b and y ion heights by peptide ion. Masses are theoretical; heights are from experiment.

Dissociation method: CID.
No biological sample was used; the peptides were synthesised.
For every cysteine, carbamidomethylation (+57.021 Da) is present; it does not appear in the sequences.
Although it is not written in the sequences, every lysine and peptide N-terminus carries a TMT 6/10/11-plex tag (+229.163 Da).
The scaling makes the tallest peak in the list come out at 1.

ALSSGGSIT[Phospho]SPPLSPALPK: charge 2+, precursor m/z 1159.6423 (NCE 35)
1943.009 0.040 b18
1904.993 0.020 y17
1845.956 0.200 b17
1817.961 0.010 y16
1732.872 0.050 b16
1730.929 0.030 y15
1673.908 0.010 y14
1616.886 0.060 y13
1564.782 0.030 b14
1529.854 0.020 y12
1477.750 0.110 b13
1416.770 0.050 y11
1364.666 0.020 b12
1267.613 0.040 b11
1235.756 0.490 y10
1170.561 0.080 b10
1148.724 0.360 y9
1083.528 0.110 b9
1051.671 0.170 y8
1009.542 0.030 y18++
954.619 0.130 y7
953.000 0.140 y17++
909.484 0.060 y16++
902.514 0.210 b8
865.968 0.010 y15++
841.534 0.420 y6
837.457 0.040 y14++
808.947 0.020 y13++
789.430 0.100 b7
765.431 0.030 y12++
754.502 0.570 y5
708.889 0.020 y11++
702.398 0.100 b6
657.450 0.080 y4
645.377 0.050 b5
618.382 0.020 y10++
588.355 0.070 b4
586.413 0.120 y3
574.866 0.020 y9++
501.323 0.040 b3
473.328 1.000 y2
414.291 0.040 b2
376.276 0.140 y1

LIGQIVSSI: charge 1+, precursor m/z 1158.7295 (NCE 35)
1027.635 0.102 b8
940.603 0.286 b7
853.571 0.735 b6
816.483 0.020 y8
754.502 0.929 b5
641.418 1.000 b4
513.360 0.184 b3
456.338 0.306 b2
343.254 0.143 b1

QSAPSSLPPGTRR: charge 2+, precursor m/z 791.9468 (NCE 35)
1408.775 1.000 b12
1252.673 0.051 b11
1225.665 0.068 y12
1151.626 0.034 b10
1138.633 0.085 y11
1094.604 0.017 b9
1067.596 0.254 y10
997.552 0.051 b8
900.499 0.780 b7
883.511 0.119 y8
704.891 0.813 b12++
700.383 0.186 b5
683.395 0.576 y6
613.351 0.153 b4
586.342 0.017 y5
569.820 0.051 y11++
534.301 0.068 y10++
516.298 0.576 b3
489.289 0.051 y4
485.775 0.051 y9++
445.261 0.373 b2
432.268 0.017 y3
358.229 0.237 b1
331.220 0.034 y2

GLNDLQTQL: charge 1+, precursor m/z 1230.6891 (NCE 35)
1099.594 0.810 b8
971.536 0.400 b7
944.505 0.010 y8
870.488 0.830 b6
742.430 0.350 b5
629.346 1.000 b4
514.319 0.100 b3
400.276 0.030 b2